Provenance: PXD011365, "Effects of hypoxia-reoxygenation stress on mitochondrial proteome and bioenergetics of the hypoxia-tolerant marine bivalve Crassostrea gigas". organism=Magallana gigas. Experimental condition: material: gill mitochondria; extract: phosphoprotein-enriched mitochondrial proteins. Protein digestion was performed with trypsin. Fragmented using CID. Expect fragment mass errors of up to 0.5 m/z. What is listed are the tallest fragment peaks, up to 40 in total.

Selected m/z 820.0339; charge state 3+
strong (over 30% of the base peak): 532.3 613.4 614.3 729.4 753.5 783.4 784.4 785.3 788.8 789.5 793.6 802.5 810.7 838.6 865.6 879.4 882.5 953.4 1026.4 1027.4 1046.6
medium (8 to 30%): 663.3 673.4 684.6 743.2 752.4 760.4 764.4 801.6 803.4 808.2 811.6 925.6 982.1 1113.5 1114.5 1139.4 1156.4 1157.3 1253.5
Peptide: AGDKELDPEFDQC(+57.02)AVC(+71.04)IEGYK - probable
Modified residues: carbamidomethylation on C13 and propionamide on C16 | Molecular formula: C105H160N26O38S2 | Intensity explained: 46% | Backbone bonds with an ion: 9 of 20 | Residues whose order the peaks leave open: A1-D7, P8-E9, F10-Q12, G19-K21
Ions assigned: 783.4 [y6]; 865.6 [y14(2+)]; 838.6 [b15(2+)]; 729.4 [b7]; 784.4 [y6+i]; 1046.6 [b18(2+)]; 788.8 [b14(2+)]; 882.5 [y7]; 753.5 [b13(2+)]; 953.4 [y8]; 925.6 [b16(2+)]; 982.1 [b17(2+)]; 1156.4 [b20(2+) or y19-H2O(2+)]; 752.4 [y12(2+)]; 673.4 [b12(2+)]; 1113.5 [y9]; 1114.5 [y9+i]